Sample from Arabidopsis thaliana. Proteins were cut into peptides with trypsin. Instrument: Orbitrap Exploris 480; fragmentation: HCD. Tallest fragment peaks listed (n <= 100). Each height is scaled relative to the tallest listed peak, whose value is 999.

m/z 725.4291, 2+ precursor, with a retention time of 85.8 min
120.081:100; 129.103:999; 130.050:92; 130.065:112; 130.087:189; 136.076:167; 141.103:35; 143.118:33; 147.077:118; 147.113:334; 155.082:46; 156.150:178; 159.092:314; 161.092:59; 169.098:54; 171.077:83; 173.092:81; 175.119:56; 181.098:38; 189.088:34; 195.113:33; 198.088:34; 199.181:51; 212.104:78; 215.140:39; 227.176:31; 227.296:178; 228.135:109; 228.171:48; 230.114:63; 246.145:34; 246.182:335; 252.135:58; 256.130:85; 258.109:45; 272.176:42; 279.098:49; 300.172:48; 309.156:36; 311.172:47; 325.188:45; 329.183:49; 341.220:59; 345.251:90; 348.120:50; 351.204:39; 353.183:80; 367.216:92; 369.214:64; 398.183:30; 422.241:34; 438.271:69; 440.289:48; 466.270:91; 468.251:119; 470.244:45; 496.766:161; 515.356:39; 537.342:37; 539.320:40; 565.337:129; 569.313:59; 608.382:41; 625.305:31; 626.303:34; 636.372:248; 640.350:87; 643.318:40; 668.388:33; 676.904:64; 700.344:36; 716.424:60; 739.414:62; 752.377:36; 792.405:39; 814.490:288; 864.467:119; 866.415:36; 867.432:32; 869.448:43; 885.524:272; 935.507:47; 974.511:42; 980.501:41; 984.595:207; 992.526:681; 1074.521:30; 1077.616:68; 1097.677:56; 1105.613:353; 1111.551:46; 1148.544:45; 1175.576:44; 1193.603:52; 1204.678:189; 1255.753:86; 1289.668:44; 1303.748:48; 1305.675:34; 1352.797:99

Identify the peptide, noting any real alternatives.
PPGTIVAPMAGLVVK
Estimated confidence: 99%
Other candidates: -

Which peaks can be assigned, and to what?
y1-H2O 129.103 | b11 992.526 | b12 1105.613 | y2 246.182 | y1 147.113 | y8 814.490 | y9 885.524 | b7 636.372 | y10 984.595 | b13 1204.678 | y1-NH3 130.087 | b6 565.337 | b9 864.467 | y14 1352.797 | b5 466.270 | y3 345.251 | y13 1255.753 | PGT internal 256.130 | b4 353.183 | a5 438.271 | a12 1077.616 | y14++ 676.904 | PGTI internal 369.214 | prec-H2O++ 716.424 | AGLV internal 341.220 | PMAGLV internal 569.313 | b3 252.135 | y11 1097.677 | AP internal 169.098 | y2-H2O 228.171 | b14 1303.748 | b10 935.507 | PG internal 155.082 | a4 325.188 | PMAGL internal 470.244 | b11-H2O 974.511 | a7 608.382 | PGTIVA internal 539.320 | TI internal 215.140 | y5 515.356 | a6 537.342 | AP-CO internal 141.103 | y14-NH3++ 668.388 | b2 195.113